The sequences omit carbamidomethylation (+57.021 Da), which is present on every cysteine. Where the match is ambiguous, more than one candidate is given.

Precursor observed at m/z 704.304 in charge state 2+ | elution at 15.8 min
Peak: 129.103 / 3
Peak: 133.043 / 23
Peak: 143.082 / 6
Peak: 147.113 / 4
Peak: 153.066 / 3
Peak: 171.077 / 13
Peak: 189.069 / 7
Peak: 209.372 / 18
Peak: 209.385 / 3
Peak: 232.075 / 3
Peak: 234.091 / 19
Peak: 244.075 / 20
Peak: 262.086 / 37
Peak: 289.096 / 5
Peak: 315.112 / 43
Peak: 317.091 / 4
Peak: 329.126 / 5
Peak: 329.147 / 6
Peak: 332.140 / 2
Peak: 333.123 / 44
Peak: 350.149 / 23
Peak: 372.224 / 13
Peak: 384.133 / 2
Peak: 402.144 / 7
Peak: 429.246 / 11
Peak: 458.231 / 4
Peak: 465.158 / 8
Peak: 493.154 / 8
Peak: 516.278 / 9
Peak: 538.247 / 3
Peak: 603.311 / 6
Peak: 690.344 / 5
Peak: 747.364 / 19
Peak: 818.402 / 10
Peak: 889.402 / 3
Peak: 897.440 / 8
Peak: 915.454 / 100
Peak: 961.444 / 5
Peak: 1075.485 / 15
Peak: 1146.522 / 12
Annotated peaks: 915.454 (y11); 333.123 (b3); 315.112 (b3-H2O); 262.086 (b2); 133.043 (a1); 244.075 (b2-H2O); 234.091 (a2); 747.364 (y9); 1075.485 (y12); 372.224 (y4); 1146.522 (y13); 429.246 (y5); 818.402 (y10); 516.278 (y6); 493.154 (b4); 897.440 (y11-H2O); 465.158 (a4); 603.311 (y7); 329.147 (int. SSGP); 690.344 (y8); 329.126 (int. ACP); 147.113 (y1); 458.231 (y11^2); 538.247 (y12^2); 129.103 (y1-H2O); 232.075 (int. AC)
Leading candidate: CTACPAGSSSGPGAK (almost certain, 99%)
Mods: only the fixed ones
Cleavages seen: 11 of 14
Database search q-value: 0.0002
Order taken from the database: C1-T2, P12-A14

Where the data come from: The sample was sourced from Macrostomum lignano. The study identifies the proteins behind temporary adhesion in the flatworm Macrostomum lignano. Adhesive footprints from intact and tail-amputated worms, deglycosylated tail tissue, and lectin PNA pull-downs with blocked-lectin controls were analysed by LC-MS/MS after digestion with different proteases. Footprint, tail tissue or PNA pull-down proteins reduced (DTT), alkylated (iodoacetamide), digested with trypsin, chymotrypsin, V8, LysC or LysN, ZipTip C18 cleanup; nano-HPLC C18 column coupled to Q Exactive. Experimental condition: strain: DV1; material: tail tissue; extract: deglycosylated. Protein digestion was performed with trypsin. Tandem mass spectra were obtained on Q Exactive by means of HCD fragmentation.